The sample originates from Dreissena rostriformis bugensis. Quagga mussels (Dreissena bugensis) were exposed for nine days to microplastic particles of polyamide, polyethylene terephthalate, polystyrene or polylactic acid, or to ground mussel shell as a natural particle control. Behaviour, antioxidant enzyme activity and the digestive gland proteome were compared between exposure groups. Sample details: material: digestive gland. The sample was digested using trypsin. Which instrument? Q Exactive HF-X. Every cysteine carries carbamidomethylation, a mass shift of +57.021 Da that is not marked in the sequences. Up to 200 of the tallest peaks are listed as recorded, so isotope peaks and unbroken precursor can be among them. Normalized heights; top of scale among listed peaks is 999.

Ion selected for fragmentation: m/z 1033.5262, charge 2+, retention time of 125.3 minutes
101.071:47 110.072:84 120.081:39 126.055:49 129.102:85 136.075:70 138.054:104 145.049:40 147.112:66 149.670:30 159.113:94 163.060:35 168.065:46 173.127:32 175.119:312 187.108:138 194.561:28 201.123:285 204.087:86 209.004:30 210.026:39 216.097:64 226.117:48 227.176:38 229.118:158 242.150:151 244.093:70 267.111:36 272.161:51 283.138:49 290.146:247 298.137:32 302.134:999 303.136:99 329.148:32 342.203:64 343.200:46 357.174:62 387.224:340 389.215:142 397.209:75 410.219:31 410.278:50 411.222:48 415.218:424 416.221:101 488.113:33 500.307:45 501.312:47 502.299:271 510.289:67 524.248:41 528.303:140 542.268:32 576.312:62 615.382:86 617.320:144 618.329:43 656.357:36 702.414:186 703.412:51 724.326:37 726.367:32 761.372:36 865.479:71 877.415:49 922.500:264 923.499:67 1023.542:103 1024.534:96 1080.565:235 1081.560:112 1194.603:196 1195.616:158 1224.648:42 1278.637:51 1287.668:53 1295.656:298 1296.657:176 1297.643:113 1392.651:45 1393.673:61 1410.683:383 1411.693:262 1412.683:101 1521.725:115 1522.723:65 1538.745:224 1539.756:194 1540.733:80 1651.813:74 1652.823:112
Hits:
  SVDILQDTNGTGYSILVDR | 99%
Calculated mass: 2065.0328 Da
Precursor error: +2.5 ppm
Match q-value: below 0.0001
Matched peaks: Q immonium at 101.071; Y immonium at 136.075; a2 at 159.113; int(SI-28) at 173.127; y1 at 175.119; b2 at 187.108; int(SI) at 201.123; int(TN) at 216.097; int(IL) at 227.176; int(DI) at 229.118; int(LQ) at 242.150; int(QD) at 244.093; y2 at 290.146; b3 at 302.134; b3+i at 303.136; int(DIL) at 342.203; int(LQD) at 357.174; a4 at 387.224; y3 at 389.215; b4-18 at 397.209; b4 at 415.218; b4+i at 416.221; a5 at 500.307; y4 at 502.299; b5-18 at 510.289; b5 at 528.303; y5 at 615.382; b6 at 656.357; y6 at 702.414; y6+i at 703.412; y7 at 865.479; y8 at 922.500; y8+i at 923.499; y9 at 1023.542; y10 at 1080.565; y10+i at 1081.560; y11 at 1194.603; y11+i at 1195.616; y12-17 at 1278.637; y12 at 1295.656; y12+i at 1296.657; y13 at 1410.683; y13+i at 1411.693; y14-17 at 1521.725; y14-17+i at 1522.723; y14 at 1538.745; y14+i at 1539.756; y15 at 1651.813; y15+i at 1652.823